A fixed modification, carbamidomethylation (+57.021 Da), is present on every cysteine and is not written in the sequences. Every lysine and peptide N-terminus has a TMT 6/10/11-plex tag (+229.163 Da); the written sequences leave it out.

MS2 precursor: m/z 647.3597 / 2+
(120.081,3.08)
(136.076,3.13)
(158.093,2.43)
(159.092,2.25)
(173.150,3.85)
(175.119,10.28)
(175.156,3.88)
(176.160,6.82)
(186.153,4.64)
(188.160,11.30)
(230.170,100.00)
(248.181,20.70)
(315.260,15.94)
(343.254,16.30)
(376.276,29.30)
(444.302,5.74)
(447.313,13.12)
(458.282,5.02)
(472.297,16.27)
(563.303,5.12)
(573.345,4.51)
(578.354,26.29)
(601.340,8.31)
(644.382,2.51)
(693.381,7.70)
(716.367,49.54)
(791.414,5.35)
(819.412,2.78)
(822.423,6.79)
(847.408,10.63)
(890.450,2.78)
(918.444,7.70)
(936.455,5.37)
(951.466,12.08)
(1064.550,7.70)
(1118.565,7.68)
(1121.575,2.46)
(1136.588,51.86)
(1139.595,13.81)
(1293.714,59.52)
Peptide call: LEEDMAK, probability 99%
Mods: only the fixed ones; Calculated monoisotopic mass: 1292.7052 Da; Share of listed intensity explained: 69%; Bond coverage: 6 of 6; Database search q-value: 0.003; Observed mass: 1292.705 Da
Interpreted peaks:
230.170: tag ion
315.260: a1
343.254: b1
376.276: y1
444.302: a2
447.313: y2
472.297: b2
573.345: a3
578.354: y3
601.340: b3
693.381: y4
716.367: b4
819.412: a5
822.423: y5
847.408: b5
890.450: a6
918.444: b6
951.466: y6
1293.714: precursor

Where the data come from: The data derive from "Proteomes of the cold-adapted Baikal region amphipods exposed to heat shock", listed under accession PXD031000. Experimental condition: organism: Eulimnogammarus cyaneus; material: whole body; mixed conditions: heat shock (24.6 °C, 24 h), control 6 °C before and after exposition, pooled reference. The protein sample was treated with trypsin for digestion. The peptides were measured on Q Exactive. Multiply charged fragments may be listed at their singly charged m/z, since the data were charge-deconvoluted.